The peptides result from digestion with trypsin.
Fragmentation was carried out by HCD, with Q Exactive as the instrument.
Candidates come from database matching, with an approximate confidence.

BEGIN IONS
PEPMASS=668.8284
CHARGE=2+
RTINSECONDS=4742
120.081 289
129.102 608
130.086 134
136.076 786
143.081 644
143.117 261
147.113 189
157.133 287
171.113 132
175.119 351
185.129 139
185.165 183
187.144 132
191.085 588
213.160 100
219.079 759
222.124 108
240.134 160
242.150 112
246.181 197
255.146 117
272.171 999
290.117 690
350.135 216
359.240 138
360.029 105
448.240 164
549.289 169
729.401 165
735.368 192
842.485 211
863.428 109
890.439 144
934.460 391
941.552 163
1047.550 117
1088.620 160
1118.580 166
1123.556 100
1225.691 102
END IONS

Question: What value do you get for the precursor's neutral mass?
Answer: It is 1335.642 Da, since (m/z − 1.00728) × 2 gives that value.

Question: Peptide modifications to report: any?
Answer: None to report.

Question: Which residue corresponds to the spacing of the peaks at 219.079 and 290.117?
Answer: The spacing of 71.038 matches alanine (A), whose residue mass is 71.037.

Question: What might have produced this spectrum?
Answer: SMAIAQWTSDVK
Estimated confidence: 0.90
Not ruled out: nothing close

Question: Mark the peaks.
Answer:
y1-H2O+ 129.102
y1-NH3+ 130.086
y1+ 147.113
a2+ 191.085
b2+ 219.079
y2+ 246.181
b3+ 290.117
y4+ 448.240
y5+ 549.289
y6+ 735.368
y7+ 863.428
y8+ 934.460
y9+ 1047.550
y10+ 1118.580

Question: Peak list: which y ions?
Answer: y1, y2, y4, y5, y6, y7, y8, y9 and y10.

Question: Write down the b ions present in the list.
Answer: b2 and b3.

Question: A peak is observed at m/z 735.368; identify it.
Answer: m/z 735.368 = y6+; the last 6 residues (WTSDVK), charge 1+.

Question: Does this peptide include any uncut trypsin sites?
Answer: Missed cleavages: none.